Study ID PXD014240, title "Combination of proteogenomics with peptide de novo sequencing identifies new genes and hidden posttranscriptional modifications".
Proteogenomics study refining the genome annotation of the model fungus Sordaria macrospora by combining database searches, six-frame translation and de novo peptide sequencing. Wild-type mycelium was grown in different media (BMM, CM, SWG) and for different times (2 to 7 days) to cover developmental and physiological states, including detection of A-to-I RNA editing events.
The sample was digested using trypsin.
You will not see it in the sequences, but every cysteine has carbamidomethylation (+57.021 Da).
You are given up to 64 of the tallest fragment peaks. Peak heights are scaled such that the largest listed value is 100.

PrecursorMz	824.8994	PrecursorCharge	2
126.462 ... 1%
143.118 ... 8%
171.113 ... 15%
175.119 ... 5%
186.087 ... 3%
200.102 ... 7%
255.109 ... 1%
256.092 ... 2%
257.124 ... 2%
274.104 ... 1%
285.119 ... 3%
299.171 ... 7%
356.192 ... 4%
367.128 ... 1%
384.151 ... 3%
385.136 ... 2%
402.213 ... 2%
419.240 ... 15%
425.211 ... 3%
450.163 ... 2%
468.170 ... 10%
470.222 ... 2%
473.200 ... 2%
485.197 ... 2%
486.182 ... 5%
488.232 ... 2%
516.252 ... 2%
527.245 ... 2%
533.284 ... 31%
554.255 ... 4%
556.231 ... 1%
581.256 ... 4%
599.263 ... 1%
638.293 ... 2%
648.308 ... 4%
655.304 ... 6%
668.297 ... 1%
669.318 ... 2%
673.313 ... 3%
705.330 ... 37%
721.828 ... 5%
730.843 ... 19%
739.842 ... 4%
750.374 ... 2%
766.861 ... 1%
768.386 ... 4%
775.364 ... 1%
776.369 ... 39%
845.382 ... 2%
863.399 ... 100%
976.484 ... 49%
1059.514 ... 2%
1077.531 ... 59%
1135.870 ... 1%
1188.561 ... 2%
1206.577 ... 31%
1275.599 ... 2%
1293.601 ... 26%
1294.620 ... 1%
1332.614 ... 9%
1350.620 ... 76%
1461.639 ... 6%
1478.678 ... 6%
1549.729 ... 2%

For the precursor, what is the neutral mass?
1647.784 Da, where the mass equals 2 times (m/z − 1.00728).

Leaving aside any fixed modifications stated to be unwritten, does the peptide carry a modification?
No, none to report.

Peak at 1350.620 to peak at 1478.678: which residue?
The residue matching the gap of 128.058 is glutamine (Q), residue mass 128.059.

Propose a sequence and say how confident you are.
VAQGSETLSAGDNPFR, 99%

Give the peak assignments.
143.118	a2+
171.113	b2+
175.119	y1+
186.087	int QG
200.102	int AQ
256.092	int GSE-H2O
257.124	int AQG
274.104	int GSE
299.171	b3+
356.192	b4+
384.151	int GDNP
402.213	y3-NH3+
419.240	y3+
425.211	b5-H2O+
516.252	y4-NH3+
533.284	y4+
554.255	b6-H2O+
638.293	y12-H2O++
648.308	y5+
655.304	b7-H2O+
673.313	b7+
705.330	y6+
730.843	y14-H2O++
739.842	y14++
768.386	b8-H2O+
775.364	y15++
776.369	y7+
845.382	y8-H2O+
863.399	y8+
976.484	y9+
1059.514	y10-H2O+
1077.531	y10+
1188.561	y11-H2O+
1206.577	y11+
1275.599	y12-H2O+
1293.601	y12+
1332.614	y13-H2O+
1350.620	y13+
1478.678	y14+
1549.729	y15+

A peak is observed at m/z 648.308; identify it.
The signal at m/z 648.308 corresponds to y5+, namely the last 5 residues (DNPFR), charge 1+.

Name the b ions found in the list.
b2, b3, b4 and b7.

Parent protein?
USP domain-containing protein (SMACR_06496, A0A8S8ZJD6), residues 1411 to 1426.

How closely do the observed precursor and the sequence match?
A theoretical m/z of 824.8999 puts the error at -0.6 ppm.